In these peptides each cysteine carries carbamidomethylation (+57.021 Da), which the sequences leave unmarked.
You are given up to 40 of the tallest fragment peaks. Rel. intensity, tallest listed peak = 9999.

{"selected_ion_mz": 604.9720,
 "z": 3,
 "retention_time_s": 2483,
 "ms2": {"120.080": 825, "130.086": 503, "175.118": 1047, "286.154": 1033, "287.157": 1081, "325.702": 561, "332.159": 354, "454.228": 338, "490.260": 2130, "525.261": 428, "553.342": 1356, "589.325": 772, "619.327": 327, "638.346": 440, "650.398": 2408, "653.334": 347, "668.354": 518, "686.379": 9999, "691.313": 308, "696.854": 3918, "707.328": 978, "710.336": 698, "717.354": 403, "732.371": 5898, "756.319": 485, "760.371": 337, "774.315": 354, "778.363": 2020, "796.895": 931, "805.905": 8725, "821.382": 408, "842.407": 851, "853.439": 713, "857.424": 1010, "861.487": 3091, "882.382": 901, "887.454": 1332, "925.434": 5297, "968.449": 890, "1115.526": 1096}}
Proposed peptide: TTFASAIQIGDPVSIDR, carrying a sodium ion in place of a proton (+21.982 Da) at an undetermined site, 0.90
Protein match: threonine synthase (PPAR00522_LOCUS4653, A0A7S0UUJ2); Location: 107-123; Observed mass: 1811.894 Da
Fragment matches: 686.379: y6; 805.905: y15^2; 732.371: y14^2; 696.854: y13^2; 490.260: y4; 175.118: y1; 796.895: y15-18^2; 120.080: imm F; 589.325: y5; 332.159: b3-18; 653.334: y12^2

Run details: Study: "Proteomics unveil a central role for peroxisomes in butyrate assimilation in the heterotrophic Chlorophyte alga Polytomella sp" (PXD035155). Sample species: Polytomella sp. SAG 198.80. Sample conditions: strain: SAG 198.80; material: cells; medium: HAP medium with acetate (1 gC/L); time: exponential growth phase. The proteins had been digested by trypsin. Mass spectrometer used: Q Exactive HF.